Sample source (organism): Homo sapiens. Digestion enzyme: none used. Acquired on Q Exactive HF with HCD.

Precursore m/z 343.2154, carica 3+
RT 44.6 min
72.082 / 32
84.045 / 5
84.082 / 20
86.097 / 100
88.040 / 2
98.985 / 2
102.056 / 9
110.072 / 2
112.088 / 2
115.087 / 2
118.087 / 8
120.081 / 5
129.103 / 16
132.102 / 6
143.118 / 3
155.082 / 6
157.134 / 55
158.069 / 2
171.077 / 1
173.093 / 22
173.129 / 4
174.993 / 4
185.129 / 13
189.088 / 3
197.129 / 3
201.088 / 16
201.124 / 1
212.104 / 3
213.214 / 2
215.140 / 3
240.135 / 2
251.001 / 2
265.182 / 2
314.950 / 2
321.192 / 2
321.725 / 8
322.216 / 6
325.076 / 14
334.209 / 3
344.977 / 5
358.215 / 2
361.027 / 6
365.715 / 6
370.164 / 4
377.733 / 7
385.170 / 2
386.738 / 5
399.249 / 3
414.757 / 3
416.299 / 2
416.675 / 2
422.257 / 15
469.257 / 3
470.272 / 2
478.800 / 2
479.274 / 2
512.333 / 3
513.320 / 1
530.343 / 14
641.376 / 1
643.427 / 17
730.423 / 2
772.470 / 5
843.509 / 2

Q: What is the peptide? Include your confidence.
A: ALAEINRKI
Est. probability: 99%
Next best: none found

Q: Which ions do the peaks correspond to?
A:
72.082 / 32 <none>
84.045 / 5 <imm(E-H2O)>
84.082 / 20 <imm(K-NH3)>
86.097 / 100 <imm(L/I)>
88.040 / 2 <none>
98.985 / 2 <none>
102.056 / 9 <imm(E)>
110.072 / 2 <none>
112.088 / 2 <imm(R-NH3)>
115.087 / 2 <none>
118.087 / 8 <none>
120.081 / 5 <none>
129.103 / 16 <none>
132.102 / 6 <y1+>
143.118 / 3 <none>
155.082 / 6 <none>
157.134 / 55 <a2+>
158.069 / 2 <none>
171.077 / 1 <none>
173.093 / 22 <AE-CO internal>
173.129 / 4 <none>
174.993 / 4 <none>
185.129 / 13 <b2+>
189.088 / 3 <none>
197.129 / 3 <none>
201.088 / 16 <AE internal>
201.124 / 1 <none>
212.104 / 3 <none>
213.214 / 2 <none>
215.140 / 3 <none>
240.135 / 2 <none>
251.001 / 2 <none>
265.182 / 2 <none>
314.950 / 2 <none>
321.192 / 2 <none>
321.725 / 8 <none>
322.216 / 6 <y5++>
325.076 / 14 <none>
334.209 / 3 <none>
344.977 / 5 <none>
358.215 / 2 <none>
361.027 / 6 <none>
365.715 / 6 <none>
370.164 / 4 <none>
377.733 / 7 <y6-H2O++>
385.170 / 2 <none>
386.738 / 5 <y6++>
399.249 / 3 <NRK internal>
414.757 / 3 <none>
416.299 / 2 <y3+>
416.675 / 2 <none>
422.257 / 15 <y7++>
469.257 / 3 <none>
470.272 / 2 <none>
478.800 / 2 <y8++>
479.274 / 2 <none>
512.333 / 3 <y4-H2O+>
513.320 / 1 <y4-NH3+>
530.343 / 14 <y4+>
641.376 / 1 <none>
643.427 / 17 <y5+>
730.423 / 2 <none>
772.470 / 5 <y6+>
843.509 / 2 <y7+>

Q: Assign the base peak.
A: You are looking at imm(L/I) at m/z 86.097, which corresponds to the immonium ion of leucine or isoleucine.

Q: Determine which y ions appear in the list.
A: y1, y3, y4, y5, y6, y7 and y8.

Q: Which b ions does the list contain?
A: b2.

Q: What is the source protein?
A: UPF0547 protein C16orf87 (C16orf87, Q6PH81), residues 139 to 147.